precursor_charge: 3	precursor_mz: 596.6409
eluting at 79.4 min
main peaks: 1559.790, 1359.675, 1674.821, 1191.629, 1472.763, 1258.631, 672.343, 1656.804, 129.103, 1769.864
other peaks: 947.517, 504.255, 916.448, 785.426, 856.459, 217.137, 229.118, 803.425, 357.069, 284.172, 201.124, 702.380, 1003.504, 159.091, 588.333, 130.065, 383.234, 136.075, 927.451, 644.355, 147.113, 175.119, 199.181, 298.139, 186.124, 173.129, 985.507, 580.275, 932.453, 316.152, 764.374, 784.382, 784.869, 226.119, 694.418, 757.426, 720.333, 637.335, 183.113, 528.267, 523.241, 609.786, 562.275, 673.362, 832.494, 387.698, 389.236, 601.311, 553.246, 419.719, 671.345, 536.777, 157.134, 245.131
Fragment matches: y1 (175.119); y4 (504.255); y6 (720.333); y8 (916.448); y9²⁺ (536.777); y10 (1258.631); y11 (1359.675); y12 (1472.763); y13 (1559.790); y14 (1674.821); b2 (229.118); b3 (316.152); y9-NH3²⁺ (528.267); y11-H2O²⁺ (671.345); y14-H2O (1656.804); b3-H2O (298.139); a2 (201.124); imm W (159.091)
Hits:
1. LDSITWRPVTDNNTR, probability 99%
Molecular formula: C76H122N24O26 | Calculated monoisotopic mass: 1786.8962 Da | Error: +2.6 ppm | Intensity explained: 59% | Backbone bonds with an ion: 10 of 14 | Observed mass: 1786.901 Da | Order not shown by the fragments: P8-V9, T10-D11, N12-T14

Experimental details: This one is from Salmonella enterica subsp. enterica serovar Typhimurium str. 14028S. Experimental condition: strain: 14028s (NCTC 12023); genotype: wild type; material: whole cell lysate; treatment: growth temperature 20 °C; medium: LB medium. Proteins were digested with trypsin. The data come from Q Exactive.